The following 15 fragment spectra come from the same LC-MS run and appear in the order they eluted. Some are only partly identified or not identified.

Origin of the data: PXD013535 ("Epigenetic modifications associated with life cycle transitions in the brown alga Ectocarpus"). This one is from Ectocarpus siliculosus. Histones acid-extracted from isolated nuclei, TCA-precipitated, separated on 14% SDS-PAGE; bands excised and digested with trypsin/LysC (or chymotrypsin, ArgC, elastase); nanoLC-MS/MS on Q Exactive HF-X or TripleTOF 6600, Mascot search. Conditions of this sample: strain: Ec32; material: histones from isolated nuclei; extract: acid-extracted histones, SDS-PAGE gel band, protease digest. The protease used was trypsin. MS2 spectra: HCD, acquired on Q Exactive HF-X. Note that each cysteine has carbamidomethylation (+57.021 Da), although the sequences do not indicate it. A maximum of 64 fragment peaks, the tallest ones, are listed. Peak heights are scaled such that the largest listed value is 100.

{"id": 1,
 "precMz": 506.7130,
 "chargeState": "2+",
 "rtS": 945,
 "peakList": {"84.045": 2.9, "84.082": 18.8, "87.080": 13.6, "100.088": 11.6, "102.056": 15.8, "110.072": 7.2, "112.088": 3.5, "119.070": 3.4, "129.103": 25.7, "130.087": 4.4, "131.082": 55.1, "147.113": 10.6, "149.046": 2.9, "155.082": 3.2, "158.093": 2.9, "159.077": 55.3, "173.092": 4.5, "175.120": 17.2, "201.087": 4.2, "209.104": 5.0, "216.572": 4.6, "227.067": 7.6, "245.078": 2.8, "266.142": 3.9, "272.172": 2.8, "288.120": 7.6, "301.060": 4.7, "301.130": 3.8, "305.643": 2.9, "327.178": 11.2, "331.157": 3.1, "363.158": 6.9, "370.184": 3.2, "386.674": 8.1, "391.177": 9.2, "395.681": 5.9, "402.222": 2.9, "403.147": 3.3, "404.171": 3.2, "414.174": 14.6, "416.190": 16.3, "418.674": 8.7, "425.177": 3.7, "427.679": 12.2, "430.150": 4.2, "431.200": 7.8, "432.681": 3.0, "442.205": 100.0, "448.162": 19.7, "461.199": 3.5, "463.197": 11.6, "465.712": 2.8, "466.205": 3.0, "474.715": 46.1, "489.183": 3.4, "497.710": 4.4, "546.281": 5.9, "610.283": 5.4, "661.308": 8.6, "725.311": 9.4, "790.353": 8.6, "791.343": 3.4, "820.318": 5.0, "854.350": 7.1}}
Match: none found

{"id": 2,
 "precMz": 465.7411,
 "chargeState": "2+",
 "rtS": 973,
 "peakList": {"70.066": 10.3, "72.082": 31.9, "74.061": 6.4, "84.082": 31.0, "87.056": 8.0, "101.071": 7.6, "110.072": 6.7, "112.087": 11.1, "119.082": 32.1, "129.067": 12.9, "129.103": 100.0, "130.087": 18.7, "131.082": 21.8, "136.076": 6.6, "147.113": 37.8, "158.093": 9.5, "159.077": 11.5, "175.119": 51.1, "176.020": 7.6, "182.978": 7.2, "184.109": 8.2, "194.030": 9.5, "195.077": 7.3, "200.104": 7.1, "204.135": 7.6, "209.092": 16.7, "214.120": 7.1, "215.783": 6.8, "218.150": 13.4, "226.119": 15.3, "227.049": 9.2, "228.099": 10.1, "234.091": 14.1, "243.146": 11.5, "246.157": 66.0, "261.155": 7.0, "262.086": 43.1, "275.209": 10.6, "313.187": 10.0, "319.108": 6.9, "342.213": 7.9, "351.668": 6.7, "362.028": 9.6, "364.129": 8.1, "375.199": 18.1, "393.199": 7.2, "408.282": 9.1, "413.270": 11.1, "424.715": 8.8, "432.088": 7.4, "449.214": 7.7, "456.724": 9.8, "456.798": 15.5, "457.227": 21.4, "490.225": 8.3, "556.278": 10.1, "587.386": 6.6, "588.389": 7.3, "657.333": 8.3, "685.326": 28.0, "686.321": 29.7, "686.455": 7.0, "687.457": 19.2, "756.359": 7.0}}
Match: AGVGRDEAR
P(correct): 75%
Close rivals: none
Peak labels:
  246.157 y2
  175.119 y1
  72.082 immonium V
  686.321 y6-NH3
  685.326 b7
  457.227 prec-NH3^2
  375.199 y3
  129.067 b2
  112.087 immonium R-NH3
  556.278 b6
  158.093 y1-NH3
  490.225 y4
  657.333 a7
  101.071 a2
  393.199 y7-NH3^2
  214.120 internal-GVG
  756.359 b8

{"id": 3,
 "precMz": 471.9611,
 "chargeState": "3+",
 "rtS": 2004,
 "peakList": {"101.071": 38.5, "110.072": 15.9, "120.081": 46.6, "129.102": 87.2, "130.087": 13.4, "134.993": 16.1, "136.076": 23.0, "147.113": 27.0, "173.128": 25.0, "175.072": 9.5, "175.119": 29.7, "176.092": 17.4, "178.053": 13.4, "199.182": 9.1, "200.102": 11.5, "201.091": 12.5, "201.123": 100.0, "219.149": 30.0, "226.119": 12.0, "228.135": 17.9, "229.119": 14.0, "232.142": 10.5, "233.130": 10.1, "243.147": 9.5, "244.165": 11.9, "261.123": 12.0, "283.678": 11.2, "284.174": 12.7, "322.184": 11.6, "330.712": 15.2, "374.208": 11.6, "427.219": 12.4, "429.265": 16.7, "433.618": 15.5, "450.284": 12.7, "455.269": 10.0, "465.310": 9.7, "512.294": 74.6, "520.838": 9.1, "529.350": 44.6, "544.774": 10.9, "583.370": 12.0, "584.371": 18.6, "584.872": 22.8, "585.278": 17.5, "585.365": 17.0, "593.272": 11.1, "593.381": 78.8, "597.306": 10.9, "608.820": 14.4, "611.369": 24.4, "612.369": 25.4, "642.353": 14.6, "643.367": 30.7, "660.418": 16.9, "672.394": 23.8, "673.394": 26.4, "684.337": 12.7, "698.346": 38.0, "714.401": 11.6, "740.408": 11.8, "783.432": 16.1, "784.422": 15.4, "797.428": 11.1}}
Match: DLQLRKPIFRK
P(correct): 85%
Close rivals: none
Formula: C65H112N20O15; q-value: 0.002; Protein: S-adenosylmethionine synthase (SAMS1, D7FN56)
Peak labels:
  201.123 a2
  129.102 y1-H2O
  593.381 y9^2
  120.081 immonium F
  529.350 y8^2
  101.071 immonium Q
  147.113 y1
  584.872 y9-NH3^2
  660.418 y5
  433.618 y10^3
  330.712 y5^2
  229.119 b2
  130.087 y1-NH3
  450.284 y3
  520.838 y8-NH3^2

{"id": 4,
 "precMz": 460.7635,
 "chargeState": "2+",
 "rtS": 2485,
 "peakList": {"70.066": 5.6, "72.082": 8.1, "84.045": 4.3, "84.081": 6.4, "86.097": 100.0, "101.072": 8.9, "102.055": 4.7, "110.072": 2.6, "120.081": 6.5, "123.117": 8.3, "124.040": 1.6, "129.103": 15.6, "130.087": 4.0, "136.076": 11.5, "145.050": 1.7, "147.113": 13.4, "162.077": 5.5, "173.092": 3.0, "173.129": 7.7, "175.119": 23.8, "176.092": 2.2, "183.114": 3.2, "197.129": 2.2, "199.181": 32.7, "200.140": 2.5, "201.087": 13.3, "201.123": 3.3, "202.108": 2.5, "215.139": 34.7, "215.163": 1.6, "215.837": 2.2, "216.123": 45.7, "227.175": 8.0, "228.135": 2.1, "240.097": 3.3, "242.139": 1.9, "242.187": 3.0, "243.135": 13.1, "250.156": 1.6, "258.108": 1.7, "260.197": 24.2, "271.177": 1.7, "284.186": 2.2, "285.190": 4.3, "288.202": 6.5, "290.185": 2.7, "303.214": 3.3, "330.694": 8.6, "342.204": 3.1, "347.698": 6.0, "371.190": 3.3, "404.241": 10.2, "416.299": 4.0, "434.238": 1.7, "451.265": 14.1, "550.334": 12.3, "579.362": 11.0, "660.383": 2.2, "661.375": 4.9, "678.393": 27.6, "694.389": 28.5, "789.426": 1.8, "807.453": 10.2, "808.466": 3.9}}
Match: LEQVYLR
P(correct): 85%
Close rivals: none
Formula: C42H69N11O12; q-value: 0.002; Protein: Small nuclear ribonucleoprotein Sm D3 (SmD3, D7G5C0)
Peak labels:
  86.097 immonium L/I
  215.139 a2
  678.393 y5
  175.119 y1
  451.265 y3
  243.135 b2
  550.334 y4
  136.076 immonium Y
  101.072 immonium Q
  72.082 immonium V
  288.202 y2
  102.055 immonium E
  84.045 immonium E-H2O
  240.097 internal-EQ-H2O
  371.190 b3
  200.140 internal-QV-CO
  228.135 internal-QV
  789.426 y6-H2O
  271.177 y2-NH3
  434.238 y3-NH3
  258.108 internal-EQ

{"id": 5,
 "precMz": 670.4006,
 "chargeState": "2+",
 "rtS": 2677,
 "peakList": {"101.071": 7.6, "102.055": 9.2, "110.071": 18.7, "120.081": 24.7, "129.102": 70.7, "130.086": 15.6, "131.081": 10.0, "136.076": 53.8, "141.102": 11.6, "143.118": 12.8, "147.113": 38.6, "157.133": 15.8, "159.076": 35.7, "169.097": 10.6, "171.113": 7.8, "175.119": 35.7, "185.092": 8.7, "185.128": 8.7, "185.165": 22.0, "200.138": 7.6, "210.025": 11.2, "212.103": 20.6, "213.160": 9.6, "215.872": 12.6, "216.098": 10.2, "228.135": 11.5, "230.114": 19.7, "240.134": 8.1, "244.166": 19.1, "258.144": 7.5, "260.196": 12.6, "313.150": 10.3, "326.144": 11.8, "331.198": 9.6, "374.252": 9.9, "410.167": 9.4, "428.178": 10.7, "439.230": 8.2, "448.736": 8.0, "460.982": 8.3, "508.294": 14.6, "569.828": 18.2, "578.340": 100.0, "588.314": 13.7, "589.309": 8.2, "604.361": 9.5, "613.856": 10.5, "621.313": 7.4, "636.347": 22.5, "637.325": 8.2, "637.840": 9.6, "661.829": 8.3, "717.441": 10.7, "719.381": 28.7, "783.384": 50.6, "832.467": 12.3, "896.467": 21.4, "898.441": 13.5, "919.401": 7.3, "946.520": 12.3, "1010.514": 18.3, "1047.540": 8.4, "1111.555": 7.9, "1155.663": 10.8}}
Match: LAPNNLISKEIK
P(correct): 85%
Close rivals: none
Formula: C60H106N16O18; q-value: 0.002; Protein: Cytochrome f (petA, D1J7B1)
Peak labels:
  578.340 y10^2
  129.102 y1-H2O
  147.113 y1
  569.828 y10-NH3^2
  157.133 a2
  130.086 y1-NH3
  260.196 y2
  326.144 internal-PNN
  1155.663 y10
  717.441 y6
  613.856 y11^2
  604.361 y5
  102.055 immonium E
  185.128 b2
  439.230 internal-PNNL
Probably co-isolated: TGATNIM[+15.9949]QSFVR, charge 2, m/z 670.83; its peaks: b2 159.076, y1 175.119, b3 230.114, y5 636.347, y6 783.384, y7 896.467, y9 1111.555

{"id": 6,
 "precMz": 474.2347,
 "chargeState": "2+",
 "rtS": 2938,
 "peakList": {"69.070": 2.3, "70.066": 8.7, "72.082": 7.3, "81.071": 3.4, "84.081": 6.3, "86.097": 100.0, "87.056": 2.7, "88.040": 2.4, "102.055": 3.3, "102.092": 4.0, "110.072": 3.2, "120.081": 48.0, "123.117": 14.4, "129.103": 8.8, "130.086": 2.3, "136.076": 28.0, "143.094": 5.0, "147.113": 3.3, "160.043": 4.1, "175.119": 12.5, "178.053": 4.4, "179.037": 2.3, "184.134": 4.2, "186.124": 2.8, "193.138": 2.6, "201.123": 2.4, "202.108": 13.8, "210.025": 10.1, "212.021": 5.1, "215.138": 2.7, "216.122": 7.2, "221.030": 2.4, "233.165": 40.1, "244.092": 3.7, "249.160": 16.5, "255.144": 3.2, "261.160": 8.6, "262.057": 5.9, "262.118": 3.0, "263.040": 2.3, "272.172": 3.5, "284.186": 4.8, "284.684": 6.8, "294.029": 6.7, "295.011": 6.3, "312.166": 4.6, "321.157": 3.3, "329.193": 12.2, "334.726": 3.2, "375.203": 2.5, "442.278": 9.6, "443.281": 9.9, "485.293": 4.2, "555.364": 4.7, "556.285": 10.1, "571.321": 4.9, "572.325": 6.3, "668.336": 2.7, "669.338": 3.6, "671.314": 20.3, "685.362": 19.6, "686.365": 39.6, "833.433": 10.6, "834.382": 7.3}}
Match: IYDAFYR
P(correct): 65%
Close rivals: none
Peak labels:
  86.097 immonium L/I
  120.081 immonium F
  136.076 immonium Y
  671.314 y5
  249.160 a2
  175.119 y1
  556.285 y4
  834.382 y6
  321.157 y2-NH3
  88.040 immonium D
Probably co-isolated: LFNELGPR, charge 2, m/z 473.26; its peaks: b2 261.160, y2 272.172, y3 329.193, b3 375.203, y4 442.278, y5 571.321, y6 685.362

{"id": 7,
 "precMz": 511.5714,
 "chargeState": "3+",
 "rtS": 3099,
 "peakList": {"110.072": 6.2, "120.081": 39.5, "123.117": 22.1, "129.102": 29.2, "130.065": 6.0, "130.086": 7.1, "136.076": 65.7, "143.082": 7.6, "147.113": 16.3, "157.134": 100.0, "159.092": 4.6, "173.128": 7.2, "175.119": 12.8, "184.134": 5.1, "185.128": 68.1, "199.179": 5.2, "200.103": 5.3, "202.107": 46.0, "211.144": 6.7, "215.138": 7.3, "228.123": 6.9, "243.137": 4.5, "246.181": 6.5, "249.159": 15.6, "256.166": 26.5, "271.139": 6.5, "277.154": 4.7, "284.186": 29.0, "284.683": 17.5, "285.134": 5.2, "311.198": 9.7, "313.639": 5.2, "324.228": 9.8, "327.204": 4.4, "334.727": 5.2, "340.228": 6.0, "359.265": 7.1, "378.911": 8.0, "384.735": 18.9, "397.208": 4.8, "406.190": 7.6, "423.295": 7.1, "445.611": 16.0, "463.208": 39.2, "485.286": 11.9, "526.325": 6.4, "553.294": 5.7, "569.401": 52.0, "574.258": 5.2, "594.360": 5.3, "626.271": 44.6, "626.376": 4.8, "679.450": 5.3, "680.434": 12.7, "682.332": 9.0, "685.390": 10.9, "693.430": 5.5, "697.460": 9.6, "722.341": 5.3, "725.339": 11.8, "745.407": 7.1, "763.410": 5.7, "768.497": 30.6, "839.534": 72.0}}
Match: no peptide assigned
A peptide near this m/z would explain some peaks: ALAAQPLLVK, charge 2, m/z 512.33; its peaks: y1 147.113, b2 185.128, y2 246.181, b3 256.166, b4 327.204, y3 359.265, y5 569.401, y6 697.460, y7 768.497, y8 839.534

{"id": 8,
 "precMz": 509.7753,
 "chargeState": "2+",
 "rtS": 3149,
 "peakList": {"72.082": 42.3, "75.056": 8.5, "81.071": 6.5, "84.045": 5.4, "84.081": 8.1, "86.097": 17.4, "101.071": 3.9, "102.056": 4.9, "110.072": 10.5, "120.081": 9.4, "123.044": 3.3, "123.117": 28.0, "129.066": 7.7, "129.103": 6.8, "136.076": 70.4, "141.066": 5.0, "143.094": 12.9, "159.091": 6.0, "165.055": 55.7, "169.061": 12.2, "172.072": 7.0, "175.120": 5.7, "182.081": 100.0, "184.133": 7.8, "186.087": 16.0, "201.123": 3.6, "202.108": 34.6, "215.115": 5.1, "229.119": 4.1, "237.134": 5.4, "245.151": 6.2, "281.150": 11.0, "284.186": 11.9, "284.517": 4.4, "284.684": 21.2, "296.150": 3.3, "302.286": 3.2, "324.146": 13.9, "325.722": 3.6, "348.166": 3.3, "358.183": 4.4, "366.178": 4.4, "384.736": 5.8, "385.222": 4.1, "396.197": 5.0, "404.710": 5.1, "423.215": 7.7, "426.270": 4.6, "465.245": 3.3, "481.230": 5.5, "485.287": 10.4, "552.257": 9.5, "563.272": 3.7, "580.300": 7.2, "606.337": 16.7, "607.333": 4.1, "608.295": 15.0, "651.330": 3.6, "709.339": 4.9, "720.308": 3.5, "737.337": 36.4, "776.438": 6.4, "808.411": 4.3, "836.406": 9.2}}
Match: GGGAGLGGGLFR
P(correct): 35%
Close rivals: none
Peak labels:
  86.097 immonium L/I
  606.337 y6
  120.081 immonium F
  172.072 b3
  776.438 y8
  175.120 y1

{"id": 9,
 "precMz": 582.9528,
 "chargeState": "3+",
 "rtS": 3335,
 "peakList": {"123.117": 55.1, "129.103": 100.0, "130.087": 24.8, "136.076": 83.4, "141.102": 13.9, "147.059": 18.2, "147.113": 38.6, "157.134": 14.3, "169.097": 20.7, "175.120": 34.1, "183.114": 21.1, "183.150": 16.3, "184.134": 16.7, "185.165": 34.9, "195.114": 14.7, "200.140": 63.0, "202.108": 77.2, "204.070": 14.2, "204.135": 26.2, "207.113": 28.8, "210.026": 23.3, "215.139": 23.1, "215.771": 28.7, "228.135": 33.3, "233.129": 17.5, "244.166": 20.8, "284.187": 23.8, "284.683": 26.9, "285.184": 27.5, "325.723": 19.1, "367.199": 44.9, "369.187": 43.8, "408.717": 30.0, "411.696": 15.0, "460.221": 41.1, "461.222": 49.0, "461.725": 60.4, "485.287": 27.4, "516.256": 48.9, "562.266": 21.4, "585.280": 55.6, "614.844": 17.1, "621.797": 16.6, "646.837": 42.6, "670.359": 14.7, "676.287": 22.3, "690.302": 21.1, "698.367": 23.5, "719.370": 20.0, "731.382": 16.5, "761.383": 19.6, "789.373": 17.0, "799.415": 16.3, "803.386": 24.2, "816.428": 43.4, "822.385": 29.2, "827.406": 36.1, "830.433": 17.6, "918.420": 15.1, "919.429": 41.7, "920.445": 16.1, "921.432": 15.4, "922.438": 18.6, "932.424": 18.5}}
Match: no reliable match

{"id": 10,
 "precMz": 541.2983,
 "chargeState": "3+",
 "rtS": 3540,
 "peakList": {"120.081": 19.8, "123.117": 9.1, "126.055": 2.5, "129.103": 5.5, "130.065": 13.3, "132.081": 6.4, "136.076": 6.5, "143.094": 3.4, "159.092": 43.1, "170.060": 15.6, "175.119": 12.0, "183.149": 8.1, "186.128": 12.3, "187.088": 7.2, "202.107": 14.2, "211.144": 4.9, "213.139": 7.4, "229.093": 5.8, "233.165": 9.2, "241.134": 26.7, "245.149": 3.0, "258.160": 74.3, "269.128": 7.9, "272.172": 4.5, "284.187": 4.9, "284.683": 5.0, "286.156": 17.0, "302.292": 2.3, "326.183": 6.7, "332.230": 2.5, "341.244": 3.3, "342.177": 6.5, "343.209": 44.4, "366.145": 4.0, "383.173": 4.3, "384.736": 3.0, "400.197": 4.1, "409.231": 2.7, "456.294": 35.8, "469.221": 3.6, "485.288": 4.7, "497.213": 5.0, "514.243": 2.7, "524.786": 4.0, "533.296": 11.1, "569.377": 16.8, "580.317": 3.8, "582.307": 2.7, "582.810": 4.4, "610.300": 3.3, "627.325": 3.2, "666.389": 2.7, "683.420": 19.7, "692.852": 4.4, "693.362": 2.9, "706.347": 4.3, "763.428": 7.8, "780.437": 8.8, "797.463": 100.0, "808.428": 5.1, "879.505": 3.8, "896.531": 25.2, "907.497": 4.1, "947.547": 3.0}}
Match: FLADVEALSSSAVGKK
P(correct): 40%
Close rivals: none
Peak labels:
  120.081 immonium F
  233.165 a2
  763.428 y8
  129.103 y1-H2O
  947.547 y10
  332.230 y3
Probably co-isolated: WVNNLLPAR, charge 2, m/z 541.81; its peaks: y1 175.119, b2 286.156, y3 343.209, b3 400.197, y4 456.294, b4 514.243, y5 569.377, b5 627.325, y6 683.420, y7 797.463, y8 896.531

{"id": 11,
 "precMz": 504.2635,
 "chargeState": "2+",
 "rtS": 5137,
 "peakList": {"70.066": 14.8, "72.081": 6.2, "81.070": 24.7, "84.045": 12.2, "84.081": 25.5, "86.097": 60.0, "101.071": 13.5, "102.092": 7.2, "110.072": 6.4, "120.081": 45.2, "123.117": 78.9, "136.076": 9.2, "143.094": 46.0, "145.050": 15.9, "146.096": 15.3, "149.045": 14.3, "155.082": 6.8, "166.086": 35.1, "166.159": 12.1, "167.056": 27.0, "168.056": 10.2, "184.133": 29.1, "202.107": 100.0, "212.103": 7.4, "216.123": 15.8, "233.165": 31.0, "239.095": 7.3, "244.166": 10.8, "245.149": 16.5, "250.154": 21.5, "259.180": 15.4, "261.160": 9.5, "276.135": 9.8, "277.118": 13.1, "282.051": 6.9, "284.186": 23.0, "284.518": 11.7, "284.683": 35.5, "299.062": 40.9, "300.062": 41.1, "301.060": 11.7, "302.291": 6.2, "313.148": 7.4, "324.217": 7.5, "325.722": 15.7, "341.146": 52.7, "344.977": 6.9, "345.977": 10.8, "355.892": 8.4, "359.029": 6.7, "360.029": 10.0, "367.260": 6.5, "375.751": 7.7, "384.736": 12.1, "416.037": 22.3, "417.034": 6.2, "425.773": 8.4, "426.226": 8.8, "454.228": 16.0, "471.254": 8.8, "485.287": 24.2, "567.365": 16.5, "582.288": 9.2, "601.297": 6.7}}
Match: no reliable match

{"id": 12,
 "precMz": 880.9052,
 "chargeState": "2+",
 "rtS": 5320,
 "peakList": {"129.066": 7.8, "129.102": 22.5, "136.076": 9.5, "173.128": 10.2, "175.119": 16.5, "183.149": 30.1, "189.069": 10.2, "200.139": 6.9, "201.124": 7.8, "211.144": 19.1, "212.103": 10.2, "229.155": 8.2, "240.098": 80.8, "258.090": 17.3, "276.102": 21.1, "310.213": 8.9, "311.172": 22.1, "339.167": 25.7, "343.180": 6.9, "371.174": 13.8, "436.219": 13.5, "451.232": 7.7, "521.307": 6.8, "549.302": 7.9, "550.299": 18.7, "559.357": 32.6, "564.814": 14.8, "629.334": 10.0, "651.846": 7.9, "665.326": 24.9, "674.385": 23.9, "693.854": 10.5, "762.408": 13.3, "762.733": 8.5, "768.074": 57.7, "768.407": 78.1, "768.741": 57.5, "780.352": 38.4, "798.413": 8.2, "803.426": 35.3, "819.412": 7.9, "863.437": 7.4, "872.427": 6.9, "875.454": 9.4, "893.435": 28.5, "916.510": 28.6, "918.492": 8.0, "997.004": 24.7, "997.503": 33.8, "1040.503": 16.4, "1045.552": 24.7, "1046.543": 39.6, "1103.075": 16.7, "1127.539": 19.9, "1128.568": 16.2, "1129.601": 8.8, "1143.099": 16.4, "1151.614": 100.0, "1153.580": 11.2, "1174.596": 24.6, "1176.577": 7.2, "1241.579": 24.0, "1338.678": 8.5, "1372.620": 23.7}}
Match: QMMDSHDLEDLR[+14.0157]TR
P(correct): 40%
Close rivals: none
Peak labels:
  803.426 y6
  559.357 y4
  916.510 y7
  674.385 y5
  175.119 y1

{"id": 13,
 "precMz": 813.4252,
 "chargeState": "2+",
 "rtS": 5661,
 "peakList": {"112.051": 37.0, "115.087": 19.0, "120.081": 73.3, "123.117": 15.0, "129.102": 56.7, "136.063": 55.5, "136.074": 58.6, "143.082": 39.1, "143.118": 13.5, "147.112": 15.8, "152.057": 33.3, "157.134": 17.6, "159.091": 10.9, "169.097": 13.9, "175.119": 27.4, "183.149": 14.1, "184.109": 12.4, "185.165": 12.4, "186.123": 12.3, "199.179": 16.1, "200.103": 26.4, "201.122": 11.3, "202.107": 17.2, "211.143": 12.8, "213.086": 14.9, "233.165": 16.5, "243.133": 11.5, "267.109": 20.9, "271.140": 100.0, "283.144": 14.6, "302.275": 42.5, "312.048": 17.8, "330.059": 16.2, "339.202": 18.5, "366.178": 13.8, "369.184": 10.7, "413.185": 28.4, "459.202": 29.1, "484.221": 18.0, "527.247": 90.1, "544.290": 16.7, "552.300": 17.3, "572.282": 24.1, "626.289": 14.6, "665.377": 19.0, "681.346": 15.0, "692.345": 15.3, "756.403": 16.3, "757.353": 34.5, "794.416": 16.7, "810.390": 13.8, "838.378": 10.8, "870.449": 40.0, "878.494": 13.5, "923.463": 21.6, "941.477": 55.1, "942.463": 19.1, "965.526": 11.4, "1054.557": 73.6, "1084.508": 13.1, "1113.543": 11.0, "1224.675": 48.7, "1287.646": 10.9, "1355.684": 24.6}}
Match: not identified

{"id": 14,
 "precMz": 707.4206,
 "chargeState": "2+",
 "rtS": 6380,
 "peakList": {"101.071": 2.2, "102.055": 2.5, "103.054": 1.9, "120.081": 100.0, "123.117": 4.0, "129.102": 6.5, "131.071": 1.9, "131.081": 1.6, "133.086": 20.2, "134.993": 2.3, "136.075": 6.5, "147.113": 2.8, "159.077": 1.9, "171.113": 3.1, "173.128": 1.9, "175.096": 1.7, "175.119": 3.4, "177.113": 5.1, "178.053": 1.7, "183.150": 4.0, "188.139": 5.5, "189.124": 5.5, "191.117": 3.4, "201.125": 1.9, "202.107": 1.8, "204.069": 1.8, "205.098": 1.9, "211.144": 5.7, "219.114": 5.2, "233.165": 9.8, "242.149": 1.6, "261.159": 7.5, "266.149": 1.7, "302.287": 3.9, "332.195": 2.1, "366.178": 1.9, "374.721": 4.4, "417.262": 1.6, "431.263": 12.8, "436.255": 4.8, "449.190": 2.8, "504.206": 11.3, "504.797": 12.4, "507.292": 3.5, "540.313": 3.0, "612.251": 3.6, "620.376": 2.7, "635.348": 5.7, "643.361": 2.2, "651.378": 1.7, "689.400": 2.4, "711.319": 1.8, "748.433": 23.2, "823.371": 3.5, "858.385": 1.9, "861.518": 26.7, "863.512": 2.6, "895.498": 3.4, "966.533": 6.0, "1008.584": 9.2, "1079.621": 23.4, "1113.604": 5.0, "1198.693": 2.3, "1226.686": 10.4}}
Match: not identified

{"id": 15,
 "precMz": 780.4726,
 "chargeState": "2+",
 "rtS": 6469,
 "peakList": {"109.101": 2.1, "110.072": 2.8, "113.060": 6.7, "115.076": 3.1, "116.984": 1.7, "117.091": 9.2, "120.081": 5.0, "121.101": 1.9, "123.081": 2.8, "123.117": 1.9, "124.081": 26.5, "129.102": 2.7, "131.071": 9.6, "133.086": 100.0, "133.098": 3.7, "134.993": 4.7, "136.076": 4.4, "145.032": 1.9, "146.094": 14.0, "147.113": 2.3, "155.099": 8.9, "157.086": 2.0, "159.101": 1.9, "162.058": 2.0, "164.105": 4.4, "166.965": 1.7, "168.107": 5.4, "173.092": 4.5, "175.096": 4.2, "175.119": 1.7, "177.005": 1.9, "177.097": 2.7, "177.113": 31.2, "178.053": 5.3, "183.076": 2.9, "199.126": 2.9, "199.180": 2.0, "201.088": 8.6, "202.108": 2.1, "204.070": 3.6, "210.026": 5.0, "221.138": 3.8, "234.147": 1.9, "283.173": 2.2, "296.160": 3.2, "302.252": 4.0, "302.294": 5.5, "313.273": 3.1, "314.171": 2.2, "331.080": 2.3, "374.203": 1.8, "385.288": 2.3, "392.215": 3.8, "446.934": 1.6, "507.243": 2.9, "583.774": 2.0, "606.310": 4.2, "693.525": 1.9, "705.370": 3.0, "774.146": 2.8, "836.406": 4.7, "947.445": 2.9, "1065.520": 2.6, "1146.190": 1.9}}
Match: no peptide assigned